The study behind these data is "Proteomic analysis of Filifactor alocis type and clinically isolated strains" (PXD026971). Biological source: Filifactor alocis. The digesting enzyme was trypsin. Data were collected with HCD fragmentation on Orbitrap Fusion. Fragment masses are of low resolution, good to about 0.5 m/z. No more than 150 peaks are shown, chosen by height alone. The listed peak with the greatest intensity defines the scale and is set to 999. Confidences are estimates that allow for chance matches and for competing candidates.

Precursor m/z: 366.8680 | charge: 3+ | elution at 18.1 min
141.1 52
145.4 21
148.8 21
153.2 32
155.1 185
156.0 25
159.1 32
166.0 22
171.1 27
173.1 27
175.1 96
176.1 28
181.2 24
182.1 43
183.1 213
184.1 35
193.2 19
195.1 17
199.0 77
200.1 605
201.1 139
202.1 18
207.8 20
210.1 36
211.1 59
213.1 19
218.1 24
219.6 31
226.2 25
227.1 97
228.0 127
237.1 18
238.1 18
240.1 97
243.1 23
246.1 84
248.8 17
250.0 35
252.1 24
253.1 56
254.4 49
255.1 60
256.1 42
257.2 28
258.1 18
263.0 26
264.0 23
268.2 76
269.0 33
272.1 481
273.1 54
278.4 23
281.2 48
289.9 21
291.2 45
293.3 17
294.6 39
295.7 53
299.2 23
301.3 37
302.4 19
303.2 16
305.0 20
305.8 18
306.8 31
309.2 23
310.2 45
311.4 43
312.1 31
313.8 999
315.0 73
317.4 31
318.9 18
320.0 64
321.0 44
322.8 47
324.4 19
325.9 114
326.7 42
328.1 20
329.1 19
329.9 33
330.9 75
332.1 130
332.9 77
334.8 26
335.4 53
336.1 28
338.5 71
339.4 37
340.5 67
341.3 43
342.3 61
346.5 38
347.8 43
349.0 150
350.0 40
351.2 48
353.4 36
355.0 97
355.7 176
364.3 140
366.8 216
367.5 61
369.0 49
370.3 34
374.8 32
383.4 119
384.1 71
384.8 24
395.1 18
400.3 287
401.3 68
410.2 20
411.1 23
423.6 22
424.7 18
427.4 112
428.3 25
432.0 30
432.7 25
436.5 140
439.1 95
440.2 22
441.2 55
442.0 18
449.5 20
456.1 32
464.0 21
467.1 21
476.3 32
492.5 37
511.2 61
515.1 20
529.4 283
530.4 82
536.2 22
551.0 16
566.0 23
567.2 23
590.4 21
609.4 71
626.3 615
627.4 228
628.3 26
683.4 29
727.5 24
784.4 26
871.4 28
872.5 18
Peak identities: y1 = 175.1 | a2 = 200.1 | b2 or b5-H2O^2 = 228.0 | y2 = 272.1 | y5^2 = 313.8 | b4-NH3 or y6-H2O^2 = 355.0 | y6^2 = 364.3 | y3 = 400.3 | y3 13C = 401.3 | y8-H2O^2 = 427.4 | y8^2 = 436.5 | y4 = 529.4 | y4 13C = 530.4 | y5 = 626.3 | y5 13C = 627.4 | y7 = 784.4 | y8 = 871.4 | y8 13C = 872.5
Best hit: NLSGTPEKPR (0.99)
PTMs: none
Calculated monoisotopic mass: 1097.5829 Da
Precursor error: -0.7 ppm
Share of listed intensity explained: 43%
From protein: Large ribosomal subunit protein uL18 (rplR, D6GQ56)
Location: 21-30
Measured neutral mass: 1097.582 Da
Residues whose order the peaks leave open: N1-L2